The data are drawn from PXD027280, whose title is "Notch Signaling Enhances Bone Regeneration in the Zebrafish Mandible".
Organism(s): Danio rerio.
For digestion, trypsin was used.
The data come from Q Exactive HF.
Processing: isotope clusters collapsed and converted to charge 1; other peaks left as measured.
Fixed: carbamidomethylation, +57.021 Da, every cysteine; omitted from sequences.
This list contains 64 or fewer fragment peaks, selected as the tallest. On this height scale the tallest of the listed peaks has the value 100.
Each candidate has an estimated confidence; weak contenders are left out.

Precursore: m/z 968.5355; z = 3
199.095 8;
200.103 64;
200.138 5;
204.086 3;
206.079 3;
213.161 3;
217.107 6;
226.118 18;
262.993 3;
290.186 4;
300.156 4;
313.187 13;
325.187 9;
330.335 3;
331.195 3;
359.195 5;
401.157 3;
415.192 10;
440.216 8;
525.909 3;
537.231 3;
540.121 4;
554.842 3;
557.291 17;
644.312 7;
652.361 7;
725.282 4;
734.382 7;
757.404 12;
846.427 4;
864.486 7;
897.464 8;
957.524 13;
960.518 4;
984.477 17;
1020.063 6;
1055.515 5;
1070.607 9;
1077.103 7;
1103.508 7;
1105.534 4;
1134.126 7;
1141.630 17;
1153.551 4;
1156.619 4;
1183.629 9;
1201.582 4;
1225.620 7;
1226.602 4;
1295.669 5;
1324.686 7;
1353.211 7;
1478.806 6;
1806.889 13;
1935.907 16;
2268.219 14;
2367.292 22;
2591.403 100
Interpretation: AQLPQVDLVNYIASHLALSLLSPESPK
Match probability: 90%
PTMs: none
Elemental formula: C132H215N33O40
Monoisotopic mass: 2902.5804 Da
Error: +1.5 ppm
Share of listed intensity explained: 57%
Backbone bonds with an ion: 12 of 26
Protein: Sterile alpha motif domain-containing protein 9-like (samd9l, F1Q795)
Residues: 1310-1336
Taxon: Danio rerio
Stretches of unproven order: A1-Q2, P4-Q5, D7-L8, V9-A13, S14-L16, S19-L20, L21-S22, P23-E24, S25-K27
Peak annotations:
200.103 → b2
213.161 → internal-LV
226.118 → internal-PQ
313.187 → b3
325.187 → internal-PQV
331.195 → y3
440.216 → internal-PQVD
557.291 → y5
652.361 → internal-PQVDLV
734.382 → b7-H2O
757.404 → y7
957.524 → y9
1020.063 → y19^2
1070.607 → y10
1134.126 → y21^2
1141.630 → y11
1183.629 → y22^2
1478.806 → y14
2591.403 → y24